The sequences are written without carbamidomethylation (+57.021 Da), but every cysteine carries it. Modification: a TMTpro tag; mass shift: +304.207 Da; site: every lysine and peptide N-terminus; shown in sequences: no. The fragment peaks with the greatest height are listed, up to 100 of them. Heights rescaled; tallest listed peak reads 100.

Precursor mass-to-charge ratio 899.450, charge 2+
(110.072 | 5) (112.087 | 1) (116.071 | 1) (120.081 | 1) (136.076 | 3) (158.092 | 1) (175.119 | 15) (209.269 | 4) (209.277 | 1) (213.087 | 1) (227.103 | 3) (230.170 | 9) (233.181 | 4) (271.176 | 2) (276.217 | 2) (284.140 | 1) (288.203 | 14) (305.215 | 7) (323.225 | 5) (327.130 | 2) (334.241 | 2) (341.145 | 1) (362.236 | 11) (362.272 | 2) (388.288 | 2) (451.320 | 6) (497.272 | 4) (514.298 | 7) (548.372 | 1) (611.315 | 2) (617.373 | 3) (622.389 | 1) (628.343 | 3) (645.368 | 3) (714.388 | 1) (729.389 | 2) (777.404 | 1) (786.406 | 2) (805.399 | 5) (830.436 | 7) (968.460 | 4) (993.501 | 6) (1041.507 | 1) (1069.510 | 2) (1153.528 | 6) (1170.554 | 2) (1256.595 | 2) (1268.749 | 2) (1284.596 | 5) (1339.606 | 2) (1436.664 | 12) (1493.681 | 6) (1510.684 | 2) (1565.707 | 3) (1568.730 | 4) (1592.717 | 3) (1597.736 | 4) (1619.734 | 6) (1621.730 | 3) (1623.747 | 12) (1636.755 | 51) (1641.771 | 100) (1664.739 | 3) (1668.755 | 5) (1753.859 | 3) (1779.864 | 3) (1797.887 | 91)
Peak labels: 175.12 = y1, 288.20 = y2, 514.30 = y4, 628.34 = y5, 729.39 = y6, 830.44 = y7, 993.50 = y8, 1153.53 = y9, 1339.61 = y10, 1436.66 = y11, 362.24 = b1, 645.37 = b3, 805.40 = b4, 968.46 = b5, 1069.51 = b6, 1170.55 = b7, 1284.60 = b8, 1510.68 = b10, 158.09 = y1-NH3, 271.18 = y2-NH3, 497.27 = y4-NH3, 611.32 = y5-NH3, 1493.68 = b10-NH3, 334.24 = a1, 617.37 = a3, 777.40 = a4, 1041.51 = a6, 1797.89 = parent, 341.15 = int. NPE, 112.09 = imm. R-NH3, 136.08 = imm. Y, 305.22 = intact tag
Likeliest peptide: GPWCYTTNPEIR
Estimated confidence: secure
Lower-ranked matches: none in contention
PTMs: only the fixed ones
Theoretical neutral mass: 1796.8840 Da
Protein: Plasminogen (PLG, A0A9F5J4Y1)
Precursor neutral mass: 1796.885 Da
Order not shown by the fragments: P9-E10

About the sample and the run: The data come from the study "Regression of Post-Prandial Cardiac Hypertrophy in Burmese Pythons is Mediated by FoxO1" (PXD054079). The sample was sourced from Python bivittatus. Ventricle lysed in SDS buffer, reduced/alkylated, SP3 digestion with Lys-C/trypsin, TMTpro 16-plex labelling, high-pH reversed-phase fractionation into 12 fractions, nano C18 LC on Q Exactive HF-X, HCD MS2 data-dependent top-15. Sample conditions: material: heart ventricle tissue; mixed: pooled feeding timepoints (TMT multiplex). Protease for the digest: trypsin. What were the spectra measured on? Q Exactive HF-X. Multiply charged fragments may be listed at their singly charged m/z, since the data were charge-deconvoluted.